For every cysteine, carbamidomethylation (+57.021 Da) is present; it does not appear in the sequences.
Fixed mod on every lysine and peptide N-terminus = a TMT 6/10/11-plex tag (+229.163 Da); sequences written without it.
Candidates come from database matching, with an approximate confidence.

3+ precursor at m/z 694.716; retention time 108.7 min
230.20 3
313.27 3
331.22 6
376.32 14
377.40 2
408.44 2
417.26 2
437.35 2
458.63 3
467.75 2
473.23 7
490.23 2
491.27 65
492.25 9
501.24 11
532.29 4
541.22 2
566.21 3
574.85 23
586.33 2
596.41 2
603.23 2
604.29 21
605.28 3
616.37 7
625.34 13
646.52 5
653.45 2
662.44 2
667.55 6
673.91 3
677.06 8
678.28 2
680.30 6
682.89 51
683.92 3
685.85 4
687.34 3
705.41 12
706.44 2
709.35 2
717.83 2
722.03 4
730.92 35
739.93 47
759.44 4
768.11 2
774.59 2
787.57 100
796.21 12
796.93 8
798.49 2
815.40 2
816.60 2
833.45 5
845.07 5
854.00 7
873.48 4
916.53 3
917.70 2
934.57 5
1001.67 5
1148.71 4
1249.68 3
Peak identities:
376.32: y1
491.27: y2
604.29: y3
705.41: y4
833.45: y5
934.57: y6
467.75: y6(2+)
662.44: y9(2+)
331.22: b1
759.44: b5
873.48: b6
1001.67: b7
501.24: b7(2+)
1148.71: b8
574.85: b8(2+)
1249.68: b9
625.34: b9(2+)
739.93: b11(2+)
796.21: b12(2+)
854.00: b13(2+)
473.23: y2-H2O
586.33: y3-H2O
916.53: y6-H2O
532.29: y7-H2O(2+)
616.37: b9-H2O(2+)
730.92: b11-H2O(2+)
787.57: b12-H2O(2+)
845.07: b13-H2O(2+)
377.40: y1 iso1
492.25: y2 iso1
706.44: y4 iso1
917.70: y6-H2O iso1
Candidate sequences:
* TPAM(+15.99)INQFTQTLDK: very strong
Elemental formula: C86[13C]8H154N20[15N]2O28S
Explained intensity: 75%
Bonds covered: 10 of 13
Organism: Paratrimastix pyriformis
Measured neutral mass: 2081.126 Da

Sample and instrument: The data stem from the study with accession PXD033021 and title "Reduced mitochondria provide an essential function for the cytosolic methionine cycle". The sample comes from Paratrimastix pyriformis. Experimental condition: material: cells; tmt channels: differential centrifugation subcellular fractions (LOPIT). The sample was digested using trypsin. Measured on Orbitrap Fusion (CID). Fragment tolerance: 0.5 m/z.